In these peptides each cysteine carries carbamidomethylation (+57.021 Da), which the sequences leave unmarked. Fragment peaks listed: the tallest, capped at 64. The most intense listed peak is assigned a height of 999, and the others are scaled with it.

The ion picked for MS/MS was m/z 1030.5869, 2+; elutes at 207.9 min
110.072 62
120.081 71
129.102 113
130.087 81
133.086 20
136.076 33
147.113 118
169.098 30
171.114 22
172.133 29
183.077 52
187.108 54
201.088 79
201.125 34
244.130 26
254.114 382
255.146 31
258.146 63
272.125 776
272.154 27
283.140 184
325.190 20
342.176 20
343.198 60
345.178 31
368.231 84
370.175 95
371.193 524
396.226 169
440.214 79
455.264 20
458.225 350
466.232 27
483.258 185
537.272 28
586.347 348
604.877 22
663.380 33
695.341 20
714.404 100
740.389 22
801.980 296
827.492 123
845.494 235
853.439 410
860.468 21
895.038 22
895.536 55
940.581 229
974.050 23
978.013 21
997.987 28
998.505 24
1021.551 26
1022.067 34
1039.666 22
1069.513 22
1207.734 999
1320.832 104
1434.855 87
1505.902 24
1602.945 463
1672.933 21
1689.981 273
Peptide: (ac)-ASAVSPANLPAVLLQPRWK (confidence 99%)
PTMs: acetylation on the N-terminus
Theoretical neutral mass: 2059.1578 Da
Backbone bonds with an ion: 14 of 18
Observed mass: 2059.159 Da
Fragment annotation:
129.102  y1-18
130.087  y1-17
147.113  y1
169.098  int(PA)
171.114  int(AV)
183.077  b2-18
187.108  int(VS)
201.088  b2
244.130  a3
254.114  b3-18
258.146  int(SAV)
272.125  b3
283.140  int(PAN)
325.190  int(NLP)
343.198  a4
345.178  int(SAVS)
370.175  int(SPAN)
371.193  b4
396.226  int(PANL)
440.214  b5-18
458.225  b5
537.272  b6-18
586.347  y4
714.404  y5
801.980  y14(2+)
827.492  y6
845.494  y15(2+)
853.439  b9
895.038  y16(2+)
940.581  y7
974.050  y18(2+)
1022.067  prec-17(2+)
1207.734  y10
1320.832  y11
1434.855  y12
1505.902  y13
1602.945  y14
1672.933  y15-17
1689.981  y15

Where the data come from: The sample material stems from Homo sapiens. Sample details: method: Q Exactive, LC-MS/MS. The digesting enzyme was trypsin. Peptide fragmentation: HCD.